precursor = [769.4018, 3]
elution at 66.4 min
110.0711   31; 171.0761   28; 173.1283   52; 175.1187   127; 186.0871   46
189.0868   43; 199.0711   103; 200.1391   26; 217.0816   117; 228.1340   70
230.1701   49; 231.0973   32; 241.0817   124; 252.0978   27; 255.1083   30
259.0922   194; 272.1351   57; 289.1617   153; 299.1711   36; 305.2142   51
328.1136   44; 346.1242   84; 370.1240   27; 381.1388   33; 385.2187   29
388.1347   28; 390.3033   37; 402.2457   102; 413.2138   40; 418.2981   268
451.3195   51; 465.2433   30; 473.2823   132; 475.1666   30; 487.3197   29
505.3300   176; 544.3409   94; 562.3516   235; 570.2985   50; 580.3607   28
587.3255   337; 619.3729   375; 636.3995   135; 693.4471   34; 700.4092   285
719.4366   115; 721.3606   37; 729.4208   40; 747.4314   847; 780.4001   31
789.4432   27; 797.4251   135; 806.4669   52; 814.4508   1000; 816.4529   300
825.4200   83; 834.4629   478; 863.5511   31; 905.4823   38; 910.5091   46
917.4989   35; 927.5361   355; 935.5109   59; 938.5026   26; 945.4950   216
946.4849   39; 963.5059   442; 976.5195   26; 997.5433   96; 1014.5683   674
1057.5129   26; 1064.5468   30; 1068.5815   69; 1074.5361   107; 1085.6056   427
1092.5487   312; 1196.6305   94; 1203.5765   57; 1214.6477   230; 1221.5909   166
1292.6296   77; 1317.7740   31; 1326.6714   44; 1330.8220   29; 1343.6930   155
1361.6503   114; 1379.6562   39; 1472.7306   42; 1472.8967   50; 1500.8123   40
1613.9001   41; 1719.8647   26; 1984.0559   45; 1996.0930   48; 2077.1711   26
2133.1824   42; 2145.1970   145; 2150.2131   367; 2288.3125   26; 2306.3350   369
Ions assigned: 175.12 is y1 +R; 289.16 is y2 +N; 402.25 is y3 +I; 473.28 is y4 +A; 587.33 is y5 +N; 700.41 is y6 +L; 814.45 is y7 +N; 927.54 is y8 +L; 1014.57 is y9 +S; 1085.61 is y10 +A; 1214.65 is y11 +E; 1343.69 is y12 +E; 1472.73 is y13 +E; 418.30 is b1 +[TMTpro]-L; 505.33 is b2 +S; 562.35 is b3 +G; 619.37 is b4 +G; 747.43 is b5 +Q; 834.46 is b6 +S; 963.51 is b7 +E; 1092.55 is b8 +E; 1221.59 is b9 +E; 1292.63 is b10 +A; 1379.66 is b11 +S; 1719.86 is b14 +LNL; 272.14 is y2-NH3; 385.22 is y3-NH3; 570.30 is y5-NH3; 797.43 is y7-NH3; 910.51 is y8-NH3; 997.54 is y9-NH3; 1068.58 is y10-NH3; 1196.63 is y11-H2O; 1326.67 is y12-NH3; 487.32 is b2-H2O; 544.34 is b3-H2O; 729.42 is b5-H2O; 816.45 is b6-H2O; 945.50 is b7-H2O; 946.48 is b7-NH3; 1074.54 is b8-H2O; 1203.58 is b9-H2O; 1361.65 is b11-H2O; 390.30 is a1; 719.44 is a5; 806.47 is a6; 935.51 is a7; 1064.55 is a8; 186.09 is internal GQ; 189.09 is internal SE-CO; 199.07 is internal SE-H2O; 200.14 is internal LN-CO; 217.08 is internal SE; 228.13 is internal LN; 231.10 is internal EE-CO; 241.08 is internal EE-H2O; 259.09 is internal EE; 299.17 is internal LNA; 328.11 is internal SEE-H2O; 346.12 is internal SEE; 370.12 is internal EEE-H2O; 388.13 is internal EEE; 413.21 is internal NLNA; 475.17 is internal SEEE; 305.21 is intact tag
Top hit: [TMTpro]-LSGGQSEEEASLNLNAINR (0.99)
Share of listed intensity explained: 83%
Bonds covered: 18 of 18
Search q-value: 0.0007
From protein: Fructose-bisphosphate aldolase C (Aldoc, P09117)
Residues: 271-289
Protein's organism: Rattus norvegicus

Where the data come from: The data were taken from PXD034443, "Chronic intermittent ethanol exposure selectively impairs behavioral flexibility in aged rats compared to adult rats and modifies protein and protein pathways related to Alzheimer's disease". The biological source of the sample is Rattus norvegicus. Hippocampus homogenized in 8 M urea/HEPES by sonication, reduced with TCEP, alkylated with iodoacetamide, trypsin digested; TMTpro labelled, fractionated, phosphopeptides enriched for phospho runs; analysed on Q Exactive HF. Sample conditions: material: hippocampus; time: young adult (8 weeks old at start); tmt mix: ethanol gavage and water gavage rats; fraction: 18. The protease here was trypsin. The mass spectrometer used for acquisition was Q Exactive HF.